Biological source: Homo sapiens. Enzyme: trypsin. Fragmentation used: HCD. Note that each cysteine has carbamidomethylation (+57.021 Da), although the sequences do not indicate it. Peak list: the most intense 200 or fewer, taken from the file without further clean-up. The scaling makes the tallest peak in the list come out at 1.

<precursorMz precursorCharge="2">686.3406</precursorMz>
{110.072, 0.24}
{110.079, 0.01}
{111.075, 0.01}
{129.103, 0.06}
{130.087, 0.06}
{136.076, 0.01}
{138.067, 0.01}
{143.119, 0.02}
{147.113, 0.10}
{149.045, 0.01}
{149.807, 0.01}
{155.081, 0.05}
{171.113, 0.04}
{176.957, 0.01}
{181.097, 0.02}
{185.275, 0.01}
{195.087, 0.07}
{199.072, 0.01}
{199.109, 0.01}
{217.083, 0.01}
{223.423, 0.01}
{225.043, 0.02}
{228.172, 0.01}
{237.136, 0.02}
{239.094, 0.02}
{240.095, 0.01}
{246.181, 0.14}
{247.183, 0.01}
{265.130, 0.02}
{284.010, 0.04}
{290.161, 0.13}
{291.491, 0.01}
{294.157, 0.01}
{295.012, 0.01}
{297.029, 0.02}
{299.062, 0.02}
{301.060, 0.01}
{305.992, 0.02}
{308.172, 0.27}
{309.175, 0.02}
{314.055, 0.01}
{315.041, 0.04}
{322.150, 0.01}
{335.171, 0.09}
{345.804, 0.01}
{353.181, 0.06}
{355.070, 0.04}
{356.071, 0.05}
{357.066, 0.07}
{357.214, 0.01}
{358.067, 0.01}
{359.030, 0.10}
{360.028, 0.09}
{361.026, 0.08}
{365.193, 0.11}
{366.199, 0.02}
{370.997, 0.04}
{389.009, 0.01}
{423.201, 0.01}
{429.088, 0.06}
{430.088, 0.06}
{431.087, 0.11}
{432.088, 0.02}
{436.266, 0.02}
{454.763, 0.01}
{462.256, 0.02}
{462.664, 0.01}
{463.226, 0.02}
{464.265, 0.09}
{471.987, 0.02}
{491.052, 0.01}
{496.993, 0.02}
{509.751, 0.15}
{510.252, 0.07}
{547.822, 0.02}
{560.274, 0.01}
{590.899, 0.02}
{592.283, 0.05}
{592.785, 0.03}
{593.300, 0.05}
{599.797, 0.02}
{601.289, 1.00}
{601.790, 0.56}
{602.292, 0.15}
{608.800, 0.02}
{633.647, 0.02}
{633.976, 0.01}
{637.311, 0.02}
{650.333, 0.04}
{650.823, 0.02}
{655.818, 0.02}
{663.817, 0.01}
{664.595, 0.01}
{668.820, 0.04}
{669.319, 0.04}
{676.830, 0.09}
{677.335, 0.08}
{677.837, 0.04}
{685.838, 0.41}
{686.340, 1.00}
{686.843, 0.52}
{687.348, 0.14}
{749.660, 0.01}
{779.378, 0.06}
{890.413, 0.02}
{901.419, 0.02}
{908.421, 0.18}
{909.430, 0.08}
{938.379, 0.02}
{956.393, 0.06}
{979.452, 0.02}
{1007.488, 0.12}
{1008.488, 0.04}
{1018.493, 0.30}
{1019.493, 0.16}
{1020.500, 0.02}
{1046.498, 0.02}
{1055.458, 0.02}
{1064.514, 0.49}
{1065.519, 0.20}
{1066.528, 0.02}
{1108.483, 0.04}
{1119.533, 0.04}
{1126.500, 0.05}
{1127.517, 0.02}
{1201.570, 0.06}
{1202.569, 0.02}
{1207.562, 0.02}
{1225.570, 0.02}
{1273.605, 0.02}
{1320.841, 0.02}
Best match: AVHGVEETSSEVK (prob. 99%)
Matched intensity: 67%; Source protein: UPF0461 protein C5orf24 (C5orf24, Q7Z6I8); Protein's organism: Homo sapiens; Observed mass: 1370.667 Da; Order not shown by the fragments: T8-S9, S10-E11
Fragment assignments: 110.072 Imm-H | 111.075 Imm-H+i | 129.103 y1-H2O | 130.087 y1-NH3 | 143.119 a2 | 147.113 y1 | 171.113 b2 | 195.087 internal HG | 199.072 internal SE-H2O | 217.083 internal SE | 228.172 y2-H2O | 237.136 internal VH | 246.181 y2 | 247.183 y2+i | 290.161 b3-H2O | 294.157 internal VHG | 308.172 b3 | 309.175 b3+i | 357.214 y3-H2O | 365.193 b4 | 366.199 b4+i | 423.201 internal HGVE | 436.266 a5 | 462.256 y4 | 464.265 b5 | 592.283 y11-H2O²⁺ | 592.785 y11-H2O²⁺+i | 593.300 b6 | 601.289 y11²⁺ | 601.790 y11²⁺+i | 602.292 y11²⁺+2i | 650.333 y6 | 650.823 y12²⁺ | 686.340 precursor²⁺ | 686.843 precursor²⁺+i | 687.348 precursor²⁺+2i | 779.378 y7 | 890.413 y8-H2O | 908.421 y8 | 909.430 y8+i | 979.452 b10-H2O | 1007.488 y9 | 1008.488 y9+i | 1046.498 y10-H2O | 1064.514 y10 | 1065.519 y10+i | 1066.528 y10+2i | 1108.483 b11-H2O | 1126.500 b11 | 1201.570 y11 | 1202.569 y11+i | 1207.562 b12-H2O | 1225.570 b12